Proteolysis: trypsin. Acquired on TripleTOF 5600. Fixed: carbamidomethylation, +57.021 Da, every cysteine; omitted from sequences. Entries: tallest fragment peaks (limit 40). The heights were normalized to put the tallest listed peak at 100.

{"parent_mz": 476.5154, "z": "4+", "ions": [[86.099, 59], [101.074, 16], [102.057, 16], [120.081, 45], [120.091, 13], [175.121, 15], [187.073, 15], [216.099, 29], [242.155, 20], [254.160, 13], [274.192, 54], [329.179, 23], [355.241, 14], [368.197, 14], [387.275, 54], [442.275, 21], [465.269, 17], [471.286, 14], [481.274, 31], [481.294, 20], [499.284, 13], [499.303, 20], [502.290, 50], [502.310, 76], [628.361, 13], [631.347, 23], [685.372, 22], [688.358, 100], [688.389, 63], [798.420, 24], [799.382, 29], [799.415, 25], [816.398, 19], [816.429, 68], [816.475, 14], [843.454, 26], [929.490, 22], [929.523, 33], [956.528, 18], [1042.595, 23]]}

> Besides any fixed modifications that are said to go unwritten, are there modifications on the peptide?
No.

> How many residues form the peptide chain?
Number of residues: 18.

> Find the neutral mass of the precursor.
Applying (m/z − 1.00728) × 4 yields 1902.032 Da.

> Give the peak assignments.
175.12 = y1+ +R, 274.19 = y2+ +V, 387.28 = y3+ +I, 502.29 = y4+ +D, 631.35 = y5+ +E, 688.36 = y6+ +G, 816.43 = y7+ +Q, 929.49 = y8+ +L, 1042.60 = y9+ +I, 329.18 = b4+, 499.28 = b6+ +GL, 798.42 = y7-H2O+, 799.38 = y7-NH3+, 368.20 = b5-H2O+, 481.27 = b6-H2O+, 628.36 = b7-H2O+, 843.45 = b9-H2O+, 956.53 = b10-H2O+, 187.07 = int. GE, 216.10 = int. SQ, 86.10 = imm(L/I), 102.06 = imm(E), 120.08 = imm(F)

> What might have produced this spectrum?
GTLGGLFSQILQGEDIVR
Match confidence: 0.99

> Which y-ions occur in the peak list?
y1, y2, y3, y4, y5, y6, y7, y8 and y9.

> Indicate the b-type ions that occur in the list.
b4 and b6.